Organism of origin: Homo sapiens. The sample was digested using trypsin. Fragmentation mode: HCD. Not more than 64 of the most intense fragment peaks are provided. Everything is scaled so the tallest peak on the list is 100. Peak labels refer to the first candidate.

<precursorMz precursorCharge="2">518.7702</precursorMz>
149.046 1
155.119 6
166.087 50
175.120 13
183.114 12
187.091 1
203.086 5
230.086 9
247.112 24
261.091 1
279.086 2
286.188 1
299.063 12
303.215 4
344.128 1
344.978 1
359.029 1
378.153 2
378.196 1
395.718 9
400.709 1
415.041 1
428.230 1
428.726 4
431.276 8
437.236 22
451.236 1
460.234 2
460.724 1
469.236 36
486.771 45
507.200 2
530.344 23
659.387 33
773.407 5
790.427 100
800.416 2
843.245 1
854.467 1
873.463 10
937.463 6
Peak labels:
* 175.12 = y1
* 303.22 = y2
* 431.28 = y3
* 530.34 = y4
* 659.39 = y5
* 790.43 = y6
* 395.72 = y6^2+
* 937.46 = y7
* 469.24 = y7^2+
* 247.11 = b2
* 378.15 = b3
* 507.20 = b4
* 286.19 = y2-NH3
* 773.41 = y6-NH3
* 873.46 = y7-CH4SO
* 437.24 = y7-CH4SO^2+
* 460.23 = y7-H2O^2+
* 460.72 = y7-NH3^2+
* 183.11 = b2-CH4SO
* 486.77 = parent-CH4SO^2+
* 261.09 = int. ME
* 279.09 = int. M[Oxidation]M
Candidates, best first:
1. VM[Oxidation]MEVQKR	0.99
PTMs: oxidation on M2 | Chemical formula: C42H77N13O13S2 | Precursor error: +5.1 ppm | Species: Homo sapiens